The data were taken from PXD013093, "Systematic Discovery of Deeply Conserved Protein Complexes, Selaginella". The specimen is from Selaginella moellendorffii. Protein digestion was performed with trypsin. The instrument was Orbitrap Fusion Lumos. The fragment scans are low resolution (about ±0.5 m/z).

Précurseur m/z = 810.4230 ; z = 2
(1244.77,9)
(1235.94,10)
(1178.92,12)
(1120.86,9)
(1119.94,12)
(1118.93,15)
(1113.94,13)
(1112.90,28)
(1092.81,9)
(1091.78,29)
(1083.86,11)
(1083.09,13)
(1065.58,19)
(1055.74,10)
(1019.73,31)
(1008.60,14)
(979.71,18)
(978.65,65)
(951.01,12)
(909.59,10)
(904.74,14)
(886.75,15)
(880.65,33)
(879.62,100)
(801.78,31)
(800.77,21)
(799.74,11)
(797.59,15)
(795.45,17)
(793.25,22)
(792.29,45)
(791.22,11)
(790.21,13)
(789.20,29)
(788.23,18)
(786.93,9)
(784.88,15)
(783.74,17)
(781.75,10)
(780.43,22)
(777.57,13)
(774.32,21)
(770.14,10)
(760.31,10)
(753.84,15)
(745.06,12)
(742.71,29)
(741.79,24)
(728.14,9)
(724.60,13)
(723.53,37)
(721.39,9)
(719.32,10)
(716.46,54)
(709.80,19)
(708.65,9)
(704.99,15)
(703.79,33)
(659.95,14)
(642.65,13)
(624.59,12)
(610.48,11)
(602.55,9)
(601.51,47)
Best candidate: LTLGGSLVYDPQSNR
Confidence in the match: very high
PTMs: none | Molecular formula: C70H114N20O24 | Calculated mass: 1618.8315 Da | Precursor mass error: -0.0 ppm | Intensity explained: 40% | Bond coverage: 7 of 14 | Neutral mass: 1618.831 Da
Ion assignments: y5 = 601.51, y5+i = 602.55, b7-H2O = 624.59, b7 = 642.65, y13²⁺ = 703.79, y6 = 716.46, p-H2O²⁺ = 801.78, y7 = 879.62, y7+i = 880.65, b9 = 904.74, y8 = 978.65, y8+i = 979.71, b10 = 1019.73, y9 = 1091.78, y9+i = 1092.81, b12 = 1244.77